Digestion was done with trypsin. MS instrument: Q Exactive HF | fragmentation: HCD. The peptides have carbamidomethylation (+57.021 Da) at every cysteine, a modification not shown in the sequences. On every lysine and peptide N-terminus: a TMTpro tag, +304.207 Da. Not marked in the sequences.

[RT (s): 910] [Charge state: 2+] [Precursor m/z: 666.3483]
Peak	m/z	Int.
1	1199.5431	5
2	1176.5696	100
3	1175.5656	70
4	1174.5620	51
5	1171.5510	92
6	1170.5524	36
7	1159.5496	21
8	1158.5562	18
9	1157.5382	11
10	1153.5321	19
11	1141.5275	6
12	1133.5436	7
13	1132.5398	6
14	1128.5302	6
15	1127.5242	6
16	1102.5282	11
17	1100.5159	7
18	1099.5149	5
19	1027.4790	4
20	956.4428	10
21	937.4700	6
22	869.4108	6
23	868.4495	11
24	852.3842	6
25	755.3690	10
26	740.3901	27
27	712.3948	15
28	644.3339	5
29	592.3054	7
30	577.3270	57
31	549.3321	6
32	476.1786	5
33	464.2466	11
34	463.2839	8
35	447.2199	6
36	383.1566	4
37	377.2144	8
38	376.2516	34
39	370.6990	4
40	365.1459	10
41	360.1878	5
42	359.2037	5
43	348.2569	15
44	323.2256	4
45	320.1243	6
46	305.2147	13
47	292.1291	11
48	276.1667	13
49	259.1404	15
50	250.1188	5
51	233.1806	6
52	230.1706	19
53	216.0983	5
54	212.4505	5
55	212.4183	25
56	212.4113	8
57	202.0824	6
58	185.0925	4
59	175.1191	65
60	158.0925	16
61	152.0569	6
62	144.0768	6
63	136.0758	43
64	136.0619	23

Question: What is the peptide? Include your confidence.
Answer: ASNYQSTTR (confidence 0.99)

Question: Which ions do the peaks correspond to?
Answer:
136.0758 imm Y
158.0925 y1-NH3
175.1191 y1
259.1404 y2-NH3
276.1667 y2
305.2147 intact tag
348.2569 a1
359.2037 y3-H2O
360.1878 y3-NH3
365.1459 int(SNY)
376.2516 b1
377.2144 y3
447.2199 y4-NH3
463.2839 b2
464.2466 y4
549.3321 a3
577.3270 b3
592.3054 y5
712.3948 a4
740.3901 b4
755.3690 y6
852.3842 y7-NH3
868.4495 b5
869.4108 y7
937.4700 b6-H2O
956.4428 y8

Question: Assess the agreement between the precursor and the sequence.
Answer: The calculated m/z equals 666.3474; accordingly, the error equals +1.4 ppm.